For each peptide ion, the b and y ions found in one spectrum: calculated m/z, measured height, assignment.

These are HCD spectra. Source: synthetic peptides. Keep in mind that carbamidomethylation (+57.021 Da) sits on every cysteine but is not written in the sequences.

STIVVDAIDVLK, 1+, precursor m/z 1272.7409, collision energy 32
> 147.11 6 = y1+
> 260.20 18 = y2+
> 302.17 45 = b3+
> 359.27 21 = y3+
> 401.24 100 = b4+
> 474.29 56 = y4+
> 500.31 45 = b5+
> 615.33 40 = b6+
> 658.41 65 = y6+
> 686.37 69 = b7+
> 773.44 37 = y7+
> 799.46 42 = b8+
> 872.51 26 = y8+
> 914.48 48 = b9+
> 971.58 11 = y9+
> 1013.55 15 = b10+
> 1084.66 6 = y10+

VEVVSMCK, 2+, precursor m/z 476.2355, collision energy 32
> 147.11 13 = y1+
> 229.12 100 = b2+
> 307.14 50 = y2+
> 312.65 1 = y5++
> 328.19 16 = b3+
> 438.18 20 = y3+
> 525.22 76 = y4+
> 624.28 56 = y5+
> 723.35 93 = y6+
> 852.40 31 = y7+

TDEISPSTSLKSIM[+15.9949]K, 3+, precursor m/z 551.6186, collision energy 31
> 147.11 11 = y1+
> 217.08 60 = b2+
> 294.15 4 = y2+
> 346.12 32 = b3+
> 368.23 2 = y6++
> 494.26 10 = y4+
> 505.78 6 = y9++
> 554.31 70 = y10++
> 597.82 100 = y11++
> 622.36 12 = y5+
> 654.37 18 = y12++
> 718.89 26 = y13++
> 776.40 12 = y14++
> 822.48 7 = y7+
> 923.52 6 = y8+
> 1010.56 9 = y9+
> 1107.61 15 = y10+
> 1194.64 7 = y11+

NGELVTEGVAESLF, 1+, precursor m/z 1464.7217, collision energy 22
> 414.20 7 = b4+
> 513.27 11 = b5+
> 614.31 7 = b6+
> 722.37 19 = y7+
> 743.36 27 = b7+
> 800.38 27 = b8+
> 851.41 14 = y8+
> 899.45 95 = b9+
> 952.46 51 = y9+
> 970.48 50 = b10+
> 1051.53 9 = y10+
> 1099.53 100 = b11+
> 1164.61 6 = y11+
> 1186.56 59 = b12+
> 1299.64 37 = b13+

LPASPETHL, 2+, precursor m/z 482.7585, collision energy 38
> 132.10 7 = y1+
> 211.14 24 = b2+
> 269.16 100 = y2+
> 282.18 7 = b3+
> 298.66 12 = y5++
> 342.17 3 = y6++
> 369.21 4 = b4+
> 370.21 58 = y3+
> 417.21 8 = b8++
> 426.22 29 = y8++
> 499.25 12 = y4+
> 596.30 100 = y5+
> 683.34 77 = y6+
> 754.37 60 = y7+
> 833.42 2 = b8+
> 851.43 14 = y8+

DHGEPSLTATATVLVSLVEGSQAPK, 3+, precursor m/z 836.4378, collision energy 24
> 244.17 43 = y2+
> 315.20 14 = y3+
> 505.23 11 = b10++
> 530.29 9 = y5+
> 540.75 10 = b11++
> 587.31 17 = y6+
> 591.28 25 = b12++
> 640.81 18 = b13++
> 697.35 46 = b14++
> 716.36 30 = y7+
> 746.89 36 = b15++
> 790.40 27 = b16++
> 815.43 34 = y8+
> 837.37 100 = b8+
> 908.41 10 = b9+
> 928.51 88 = y9+
> 1015.54 65 = y10+
> 1080.50 11 = b11+
> 1114.61 27 = y11+
> 1227.69 14 = y12+
> 1280.61 13 = b13+